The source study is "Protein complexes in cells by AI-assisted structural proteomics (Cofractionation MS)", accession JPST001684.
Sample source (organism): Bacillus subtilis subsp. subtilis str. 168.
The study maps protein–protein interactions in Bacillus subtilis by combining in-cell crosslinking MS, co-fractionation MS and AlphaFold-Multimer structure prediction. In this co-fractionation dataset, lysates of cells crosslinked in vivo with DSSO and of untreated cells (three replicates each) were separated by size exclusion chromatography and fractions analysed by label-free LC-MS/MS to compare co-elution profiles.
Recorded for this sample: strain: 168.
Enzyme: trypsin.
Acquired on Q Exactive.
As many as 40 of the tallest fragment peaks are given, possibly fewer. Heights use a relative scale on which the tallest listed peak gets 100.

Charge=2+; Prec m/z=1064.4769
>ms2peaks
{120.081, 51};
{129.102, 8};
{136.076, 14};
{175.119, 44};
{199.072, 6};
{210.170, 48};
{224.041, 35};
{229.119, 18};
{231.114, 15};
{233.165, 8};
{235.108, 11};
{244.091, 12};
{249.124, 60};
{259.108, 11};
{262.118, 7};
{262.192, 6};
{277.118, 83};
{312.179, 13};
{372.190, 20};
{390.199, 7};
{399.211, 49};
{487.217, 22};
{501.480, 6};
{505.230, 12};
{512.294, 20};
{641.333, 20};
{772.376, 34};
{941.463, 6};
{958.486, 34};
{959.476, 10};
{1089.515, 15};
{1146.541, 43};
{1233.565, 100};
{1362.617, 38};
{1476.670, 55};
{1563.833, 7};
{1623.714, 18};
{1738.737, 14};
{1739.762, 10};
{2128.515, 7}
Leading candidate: EFIDFNESGMSVMELSHR
Reliability: confident
PTMs: none | Monoisotopic mass: 2126.9401 Da | Precursor mass error: -0.4 ppm | Intensity explained: 82% | Cleavages seen: 15 of 17 | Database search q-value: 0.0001 | From protein: Phosphoserine aminotransferase (serC, P80862) | Residues whose order the peaks leave open: E1-F2, S11-V12
Explained peaks: 120.081 -> imm(F); 175.119 -> y1; 229.119 -> ID internal; 231.114 -> VM internal; 244.091 -> NE internal; 249.124 -> a2; 259.108 -> b2-H2O; 262.118 -> FN internal; 277.118 -> b2; 312.179 -> y2; 372.190 -> b3-H2O; 390.199 -> b3; 399.211 -> y3; 487.217 -> b4-H2O; 505.230 -> b4; 512.294 -> y4; 641.333 -> y5; 772.376 -> y6; 941.463 -> y8-NH3; 958.486 -> y8; 1089.515 -> y9; 1146.541 -> y10; 1233.565 -> y11; 1362.617 -> y12; 1476.670 -> y13; 1623.714 -> y14; 1738.737 -> y15